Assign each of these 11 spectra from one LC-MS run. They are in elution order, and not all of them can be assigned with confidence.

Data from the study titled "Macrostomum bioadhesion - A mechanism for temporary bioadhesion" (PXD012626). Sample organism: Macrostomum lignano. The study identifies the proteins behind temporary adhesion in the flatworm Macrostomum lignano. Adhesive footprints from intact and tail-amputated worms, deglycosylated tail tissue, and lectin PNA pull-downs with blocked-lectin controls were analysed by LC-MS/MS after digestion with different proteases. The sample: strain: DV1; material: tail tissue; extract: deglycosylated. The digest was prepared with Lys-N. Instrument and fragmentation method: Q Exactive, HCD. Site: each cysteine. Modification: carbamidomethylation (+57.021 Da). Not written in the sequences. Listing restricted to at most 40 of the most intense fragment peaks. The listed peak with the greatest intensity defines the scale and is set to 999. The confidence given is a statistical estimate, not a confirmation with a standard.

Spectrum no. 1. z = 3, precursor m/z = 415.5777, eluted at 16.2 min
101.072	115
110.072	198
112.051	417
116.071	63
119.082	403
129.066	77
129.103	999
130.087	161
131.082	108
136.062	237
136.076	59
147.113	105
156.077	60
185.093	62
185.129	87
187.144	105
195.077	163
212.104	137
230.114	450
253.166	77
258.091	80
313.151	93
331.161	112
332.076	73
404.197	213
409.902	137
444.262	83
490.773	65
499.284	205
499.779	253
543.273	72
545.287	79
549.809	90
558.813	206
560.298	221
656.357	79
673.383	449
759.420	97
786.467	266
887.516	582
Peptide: KTQTIIRPCK [0.99]
Mass error: +3.4 ppm | Order taken from the database: T2-Q3, P8-C9
Explained peaks: 101.072 [imm(Q)], 129.103 [y1-H2O], 130.087 [y1-NH3], 147.113 [y1], 212.104 [internal TQ-H2O], 230.114 [internal TQ], 258.091 [internal PC], 313.151 [internal TQT-H2O], 331.161 [internal TQT], 404.197 [y3], 409.902 [precursor-NH3 3+], 444.262 [y7 2+], 499.284 [y8-H2O 2+], 499.779 [y8-NH3 2+], 543.273 [y4-NH3], 549.809 [b9 2+], 558.813 [y9 2+], 560.298 [y4], 656.357 [y5-NH3], 673.383 [y5], 786.467 [y6], 887.516 [y7]

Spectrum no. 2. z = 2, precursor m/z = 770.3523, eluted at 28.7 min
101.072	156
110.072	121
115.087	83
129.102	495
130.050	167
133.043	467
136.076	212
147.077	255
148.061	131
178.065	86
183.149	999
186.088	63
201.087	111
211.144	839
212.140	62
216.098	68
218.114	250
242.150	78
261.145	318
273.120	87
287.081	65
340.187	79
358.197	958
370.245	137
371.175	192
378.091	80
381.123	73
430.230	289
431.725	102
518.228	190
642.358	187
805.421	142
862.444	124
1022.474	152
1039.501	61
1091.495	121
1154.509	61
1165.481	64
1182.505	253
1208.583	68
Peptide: KLQSGQYGCCPLE [0.99]
Mass error: +2.8 ppm | Order taken from the database: K1-Q3, S4-Q6
Explained peaks: 101.072 [imm(Q)], 130.050 [y1-H2O], 133.043 [imm(C(cam))], 136.076 [imm(Y)], 148.061 [y1], 261.145 [y2], 273.120 [internal QSG], 340.187 [y3-H2O], 358.197 [y3], 370.245 [b3], 371.175 [internal CPL], 378.091 [internal GCC], 381.123 [internal YGC], 431.725 [b8 2+], 518.228 [y4], 642.358 [b6], 805.421 [b7], 862.444 [b8], 1022.474 [b9], 1154.509 [a10], 1165.481 [b10-NH3], 1182.505 [b10]

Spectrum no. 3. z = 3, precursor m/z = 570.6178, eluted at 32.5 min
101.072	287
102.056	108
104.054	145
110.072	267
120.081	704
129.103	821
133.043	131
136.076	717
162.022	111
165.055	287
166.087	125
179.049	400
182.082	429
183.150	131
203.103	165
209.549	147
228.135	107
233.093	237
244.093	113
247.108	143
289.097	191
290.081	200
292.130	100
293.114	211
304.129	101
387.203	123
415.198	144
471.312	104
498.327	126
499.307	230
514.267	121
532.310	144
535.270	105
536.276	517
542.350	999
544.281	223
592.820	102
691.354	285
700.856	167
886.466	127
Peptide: KAVGSEDRLDITDQY [0.90]
Mass error: +2.8 ppm | Order taken from the database: K1-D10, T12-D13
Explained peaks: 101.072 [imm(Q)], 102.056 [imm(E)], 136.076 [imm(Y)], 182.082 [y1], 228.135 [internal AVG], 292.130 [y2-H2O], 293.114 [y2-NH3], 536.276 [b10 2+], 592.820 [b11 2+], 700.856 [b13 2+]

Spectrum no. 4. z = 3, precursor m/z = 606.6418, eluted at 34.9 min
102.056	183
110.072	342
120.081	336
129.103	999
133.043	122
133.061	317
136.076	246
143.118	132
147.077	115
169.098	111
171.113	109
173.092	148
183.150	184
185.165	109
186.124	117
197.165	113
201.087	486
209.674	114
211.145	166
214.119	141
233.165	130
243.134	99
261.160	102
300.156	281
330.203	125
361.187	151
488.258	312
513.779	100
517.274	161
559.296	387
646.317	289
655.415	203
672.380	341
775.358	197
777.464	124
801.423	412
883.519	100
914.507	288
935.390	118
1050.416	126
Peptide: KILGSVGIDCEEDRLN [0.90]
Mass error: +2.6 ppm | Order taken from the database: K1-G7, D13-L15
Explained peaks: 102.056 [imm(E)], 133.043 [imm(C(cam))], 133.061 [y1], 517.274 [y4], 646.317 [y5], 655.415 [b7], 775.358 [y6], 883.519 [b9], 935.390 [y7], 1050.416 [y8]

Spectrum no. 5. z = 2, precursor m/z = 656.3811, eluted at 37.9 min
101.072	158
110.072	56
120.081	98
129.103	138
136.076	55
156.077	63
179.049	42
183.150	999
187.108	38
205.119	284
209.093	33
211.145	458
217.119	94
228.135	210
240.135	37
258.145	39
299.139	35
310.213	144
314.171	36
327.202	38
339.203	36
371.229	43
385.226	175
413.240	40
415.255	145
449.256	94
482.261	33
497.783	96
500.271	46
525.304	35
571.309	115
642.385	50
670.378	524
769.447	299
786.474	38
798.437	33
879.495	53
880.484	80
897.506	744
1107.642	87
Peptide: KELEAVVQPIVS [0.99]
Mass error: +2.3 ppm | Order taken from the database: K1-E2, V11-S12
Explained peaks: 101.072 [imm(Q)], 183.150 [internal PI-CO], 187.108 [y2-H2O], 205.119 [y2], 211.145 [internal PI], 228.135 [internal VQ], 240.135 [b2-H2O], 258.145 [b2], 310.213 [internal PIV], 314.171 [internal LEA], 327.202 [internal VVQ], 339.203 [internal QPI], 371.229 [b3], 385.226 [b7 2+], 413.240 [internal LEAV], 415.255 [y4], 449.256 [b8 2+], 482.261 [b4-H2O], 497.783 [b9 2+], 500.271 [b4], 525.304 [y5-H2O], 571.309 [b5], 642.385 [y6], 670.378 [b6], 769.447 [b7], 879.495 [b8-H2O], 880.484 [b8-NH3], 897.506 [b8], 1107.642 [b10]

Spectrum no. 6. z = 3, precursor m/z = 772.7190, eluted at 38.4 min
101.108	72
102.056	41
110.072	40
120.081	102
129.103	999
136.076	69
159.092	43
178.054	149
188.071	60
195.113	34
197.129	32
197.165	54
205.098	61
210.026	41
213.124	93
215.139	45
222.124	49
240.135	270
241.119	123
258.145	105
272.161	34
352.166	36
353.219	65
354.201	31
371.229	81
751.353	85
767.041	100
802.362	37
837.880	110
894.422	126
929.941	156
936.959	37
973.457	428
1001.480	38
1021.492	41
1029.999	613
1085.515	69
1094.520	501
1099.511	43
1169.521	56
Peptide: KELSALAYRDTTSENREFW [0.99]
Mass error: +7.3 ppm | Order taken from the database: Y8-D10, T11-E14, N15-E17
Explained peaks: 101.108 [a1], 102.056 [imm(E)], 120.081 [imm(F)], 136.076 [imm(Y)], 159.092 [imm(W)], 205.098 [y1], 240.135 [b2-H2O], 241.119 [b2-NH3], 258.145 [b2], 272.161 [internal LSA], 352.166 [y2], 353.219 [b3-H2O], 354.201 [b3-NH3], 371.229 [b3], 751.353 [y5], 767.041 [precursor-NH3 3+], 802.362 [y12 2+], 837.880 [y13 2+], 894.422 [y14 2+], 929.941 [y15 2+], 973.457 [y16 2+], 1021.492 [y17-NH3 2+], 1029.999 [y17 2+], 1085.515 [y18-H2O 2+], 1094.520 [y18 2+], 1169.521 [y9]

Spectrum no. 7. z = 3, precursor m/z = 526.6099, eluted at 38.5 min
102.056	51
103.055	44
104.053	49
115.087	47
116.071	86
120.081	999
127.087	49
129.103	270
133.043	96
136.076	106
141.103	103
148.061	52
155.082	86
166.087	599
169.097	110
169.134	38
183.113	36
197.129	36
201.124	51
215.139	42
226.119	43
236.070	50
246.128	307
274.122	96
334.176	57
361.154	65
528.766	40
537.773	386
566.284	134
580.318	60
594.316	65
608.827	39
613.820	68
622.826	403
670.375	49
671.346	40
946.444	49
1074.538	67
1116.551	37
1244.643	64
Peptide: KGQGRISTMDLGPAF [0.90]
Mass error: +3.0 ppm | Order taken from the database: K1-D10
Explained peaks: 104.053 [imm(M)], 120.081 [imm(F)], 127.087 [internal GP-CO], 155.082 [internal GP], 166.087 [y1], 169.097 [b2-NH3], 183.113 [internal IS-H2O], 201.124 [internal IS], 226.119 [internal GPA], 334.176 [y3], 528.766 [b10-H2O 2+], 537.773 [b10 2+], 594.316 [b11 2+], 613.820 [b12-H2O 2+], 622.826 [b12 2+], 671.346 [b13 2+], 1074.538 [b10], 1244.643 [b12]

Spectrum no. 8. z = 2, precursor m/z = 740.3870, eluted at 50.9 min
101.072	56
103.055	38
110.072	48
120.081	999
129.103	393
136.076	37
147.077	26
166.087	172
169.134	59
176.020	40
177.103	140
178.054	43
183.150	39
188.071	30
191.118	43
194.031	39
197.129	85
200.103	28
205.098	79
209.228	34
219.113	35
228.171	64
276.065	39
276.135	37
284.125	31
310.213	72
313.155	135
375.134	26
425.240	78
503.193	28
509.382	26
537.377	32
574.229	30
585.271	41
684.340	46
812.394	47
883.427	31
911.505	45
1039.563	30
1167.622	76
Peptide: KVPVIDCVQAGFF [0.99]
Mass error: +0.2 ppm | Order taken from the database: K1-V2, P3-I5, D6-V8, A10-G11
Explained peaks: 101.072 [imm(Q)], 120.081 [imm(F)], 166.087 [y1], 169.134 [internal VP-CO], 177.103 [internal GF-CO], 197.129 [internal VP], 200.103 [internal QA], 205.098 [internal GF], 228.171 [b2], 276.065 [internal DC], 276.135 [internal AGF], 310.213 [internal PVI], 313.155 [y2], 375.134 [internal DCV], 425.240 [internal PVID], 503.193 [internal DCVQ], 509.382 [a5], 537.377 [b5], 585.271 [internal PVIDC], 684.340 [internal PVIDCV], 911.505 [b8], 1039.563 [b9], 1167.622 [b11]

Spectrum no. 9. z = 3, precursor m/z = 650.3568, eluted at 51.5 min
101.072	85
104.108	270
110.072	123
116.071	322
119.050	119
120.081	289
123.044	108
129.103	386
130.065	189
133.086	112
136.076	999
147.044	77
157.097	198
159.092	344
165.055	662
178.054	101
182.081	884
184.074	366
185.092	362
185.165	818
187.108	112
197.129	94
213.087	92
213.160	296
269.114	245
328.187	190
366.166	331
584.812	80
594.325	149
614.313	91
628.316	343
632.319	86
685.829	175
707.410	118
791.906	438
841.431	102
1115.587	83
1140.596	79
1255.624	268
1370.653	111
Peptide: KIDKNELTNWIVNSFK [0.60]
Explained peaks: 120.081 [imm(F)], 129.103 [y1-H2O], 159.092 [imm(W)], 594.325 [y5], 707.410 [y6]

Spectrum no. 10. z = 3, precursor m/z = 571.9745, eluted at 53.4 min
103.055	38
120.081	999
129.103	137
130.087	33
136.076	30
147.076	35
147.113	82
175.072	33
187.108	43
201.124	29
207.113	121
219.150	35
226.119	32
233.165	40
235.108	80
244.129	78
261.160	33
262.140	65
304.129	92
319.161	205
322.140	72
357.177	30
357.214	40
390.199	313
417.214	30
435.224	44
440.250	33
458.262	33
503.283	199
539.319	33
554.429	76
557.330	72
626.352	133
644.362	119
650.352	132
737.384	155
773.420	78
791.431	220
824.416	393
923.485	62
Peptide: KDITVSFVSSFLAGDK [0.99]
Mass error: +1.8 ppm | Order taken from the database: K1-D2
Explained peaks: 120.081 [imm(F)], 129.103 [y1-H2O], 130.087 [y1-NH3], 147.076 [internal SS-CO], 147.113 [y1], 175.072 [internal SS], 187.108 [internal VS], 201.124 [internal TV], 207.113 [internal SF-CO], 226.119 [b2-H2O], 233.165 [internal FL-CO], 235.108 [internal SF], 244.129 [b2], 261.160 [internal FL], 262.140 [y2], 304.129 [internal SSF-H2O], 319.161 [y3], 322.140 [internal SSF], 357.177 [internal LAGD], 357.214 [b3], 390.199 [y4], 435.224 [internal TVSF], 440.250 [b4-H2O], 458.262 [b4], 503.283 [y5], 539.319 [b5-H2O], 557.330 [b5], 626.352 [b6-H2O], 644.362 [b6], 650.352 [y6], 737.384 [y7], 773.420 [b7-H2O], 791.431 [b7], 824.416 [y8], 923.485 [y9]

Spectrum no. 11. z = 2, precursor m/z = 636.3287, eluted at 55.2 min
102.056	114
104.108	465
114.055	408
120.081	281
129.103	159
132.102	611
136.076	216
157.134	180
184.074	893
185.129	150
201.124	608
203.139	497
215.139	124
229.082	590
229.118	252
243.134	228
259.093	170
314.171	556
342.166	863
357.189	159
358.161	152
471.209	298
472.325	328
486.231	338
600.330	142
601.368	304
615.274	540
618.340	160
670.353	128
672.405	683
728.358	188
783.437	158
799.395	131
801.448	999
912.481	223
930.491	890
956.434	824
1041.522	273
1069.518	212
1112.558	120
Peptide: (+42.01)-ADLEEAERIAL [0.99]
Mass error: +1.8 ppm | Order taken from the database: none
Explained peaks: 102.056 [imm(E)], 114.055 [b1], 132.102 [y1], 185.129 [y2-H2O], 201.124 [internal DL-CO], 203.139 [y2], 215.139 [internal LE-CO], 229.082 [b2], 229.118 [internal DL], 243.134 [internal LE], 259.093 [internal EE], 314.171 [a3], 342.166 [b3], 357.189 [internal AER], 358.161 [internal DLE], 471.209 [b4], 472.325 [y4], 486.231 [internal EAER], 601.368 [y5], 672.405 [y6], 783.437 [y7-H2O], 801.448 [y7], 912.481 [y8-H2O], 930.491 [y8], 956.434 [b8], 1041.522 [a9], 1069.518 [b9]